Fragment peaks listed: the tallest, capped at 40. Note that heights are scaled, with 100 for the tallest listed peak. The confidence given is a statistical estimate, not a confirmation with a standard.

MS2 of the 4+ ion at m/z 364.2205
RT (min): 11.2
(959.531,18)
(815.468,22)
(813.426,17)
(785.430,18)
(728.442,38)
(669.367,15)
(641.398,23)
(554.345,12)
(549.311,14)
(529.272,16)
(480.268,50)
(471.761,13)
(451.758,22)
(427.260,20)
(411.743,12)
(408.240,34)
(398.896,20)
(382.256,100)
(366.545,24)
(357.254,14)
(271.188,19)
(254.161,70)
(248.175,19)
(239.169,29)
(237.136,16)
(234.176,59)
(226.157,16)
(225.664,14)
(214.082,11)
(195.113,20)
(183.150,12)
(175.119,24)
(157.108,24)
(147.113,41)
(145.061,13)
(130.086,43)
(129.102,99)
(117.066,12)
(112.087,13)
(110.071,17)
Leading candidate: RPKIGSSSQRPIK 99%
Modifications: none | Theoretical neutral mass: 1452.8525 Da | Error: +0.3 ppm | Share of listed intensity explained: 69% | Backbone bonds with an ion: 9 of 12 | Precursor neutral mass: 1452.853 Da | Order taken from the database: R1-P2, S8-R10
Fragment annotation: 147.113 y1 | 357.254 y3 | 728.442 y6 | 815.468 y7 | 408.240 y7++ | 451.758 y8++ | 959.531 y9 | 480.268 y9++ | 254.161 b2 | 382.256 b3 | 248.175 b4++ | 549.311 b10++ | 366.545 b10+++ | 398.896 b11+++ | 129.102 y1-H2O | 130.086 y1-NH3 | 471.761 y9-NH3++ | 237.136 b2-NH3 | 239.169 b4-H2O++ | 117.066 int. GS-CO | 145.061 int. GS | 226.157 int. PK | 112.087 R-NH3 immonium

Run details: Ion dissociation was performed by HCD. The peptides are synthetic standards.